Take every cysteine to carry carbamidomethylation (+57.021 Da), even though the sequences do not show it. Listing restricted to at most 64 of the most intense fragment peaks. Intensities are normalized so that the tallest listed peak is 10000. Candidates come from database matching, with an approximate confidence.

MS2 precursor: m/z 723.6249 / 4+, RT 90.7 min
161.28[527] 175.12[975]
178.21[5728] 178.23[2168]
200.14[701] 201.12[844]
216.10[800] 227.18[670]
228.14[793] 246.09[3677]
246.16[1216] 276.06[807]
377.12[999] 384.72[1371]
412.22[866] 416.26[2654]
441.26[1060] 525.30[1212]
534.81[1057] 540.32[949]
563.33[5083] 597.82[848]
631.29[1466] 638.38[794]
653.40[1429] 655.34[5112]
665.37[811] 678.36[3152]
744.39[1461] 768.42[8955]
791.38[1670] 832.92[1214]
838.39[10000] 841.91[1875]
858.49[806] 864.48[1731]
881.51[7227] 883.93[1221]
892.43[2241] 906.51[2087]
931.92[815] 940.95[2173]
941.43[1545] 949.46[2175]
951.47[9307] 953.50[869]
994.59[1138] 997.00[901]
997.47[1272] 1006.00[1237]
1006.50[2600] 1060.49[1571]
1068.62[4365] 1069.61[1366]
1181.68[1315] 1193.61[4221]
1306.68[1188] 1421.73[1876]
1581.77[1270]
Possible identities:
1. DLKPSNLLLNTTCDLK[+114.0429]ICDFGLAR | 0.50
2. DLKPSNLLINTTCDLK[+114.0429]ICDFGLAR | 0.50
Leucine and isoleucine cannot be told apart here.
Marked peaks, assuming the first: 175.12 y1, 200.14 int(NL-CO), 201.12 a2, 216.10 int(NT), 227.18 int(LL), 228.14 int(NL), 246.16 y2, 276.06 int(CD), 377.12 int(TCD), 384.72 b7^2+, 412.22 int(PSNL), 416.26 y4, 441.26 b8^2+, 525.30 int(PSNLL), 563.33 y5, 631.29 int(CDLK[+114.0429]), 655.34 b6, 678.36 y6, 768.42 b7, 791.38 y12^2+, 838.39 y7, 841.91 y13^2+, 864.48 b8-NH3, 881.51 b8, 883.93 y14-NH3^2+, 892.43 y14^2+, 940.95 y15-NH3^2+, 949.46 y15^2+, 951.47 y8, 994.59 b9, 997.00 y16-H2O^2+, 997.47 y16-NH3^2+, 1006.00 y16^2+, 1006.50 y16^2+ 13C, 1193.61 y9, 1306.68 y10, 1421.73 y11, 1581.77 y12

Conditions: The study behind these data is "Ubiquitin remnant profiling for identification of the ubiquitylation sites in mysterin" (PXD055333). Sample species: Homo sapiens. Sample details: strain: HEK293T; material: cells; genotype: mysterin RING finger mutant (H4014N) overexpression; extract: K-ε-GG ubiquitin remnant peptide enrichment. The protein sample was treated with trypsin for digestion. The measurements used Orbitrap Fusion Lumos as the mass spectrometer and HCD for fragmentation.